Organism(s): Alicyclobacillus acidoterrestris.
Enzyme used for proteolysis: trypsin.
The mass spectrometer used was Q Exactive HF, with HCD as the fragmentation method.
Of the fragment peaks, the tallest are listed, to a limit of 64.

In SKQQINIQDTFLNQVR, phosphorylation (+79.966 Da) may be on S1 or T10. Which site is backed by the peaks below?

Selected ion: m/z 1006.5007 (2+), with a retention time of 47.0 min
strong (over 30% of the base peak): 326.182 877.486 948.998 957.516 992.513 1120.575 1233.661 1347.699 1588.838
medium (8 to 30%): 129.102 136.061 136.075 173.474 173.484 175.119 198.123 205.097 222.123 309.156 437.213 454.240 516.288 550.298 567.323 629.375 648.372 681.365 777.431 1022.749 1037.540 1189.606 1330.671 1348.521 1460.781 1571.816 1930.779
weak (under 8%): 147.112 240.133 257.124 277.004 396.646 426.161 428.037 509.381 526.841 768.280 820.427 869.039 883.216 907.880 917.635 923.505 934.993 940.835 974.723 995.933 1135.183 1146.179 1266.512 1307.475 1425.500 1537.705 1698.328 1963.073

Ion evidence (y9 at 1120.575, y11 at 1347.699 and y13 at 1588.838) fits S1, not T10. The modification is placed on S1, which gives S(ph)KQQINIQDTFLNQVR.

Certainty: almost certain
Fragment annotation: 175.12 [y1] | 516.29 [y4] | 629.38 [y5] | 877.49 [y7] | 992.51 [y8] | 1120.58 [y9] | 1233.66 [y10] | 1347.70 [y11] | 1460.78 [y12] | 1588.84 [y13] | 1330.67 [y11-NH3] | 1571.82 [y13-NH3] | 198.12 [b2-H3PO4] | 326.18 [b3-H3PO4] | 454.24 [b4-H3PO4] | 567.32 [b5-H3PO4] | 681.37 [b6-H3PO4] | 1037.54 [b9-H3PO4] | 957.52 [precursor-H3PO4^2] | 257.12 [int. QQ]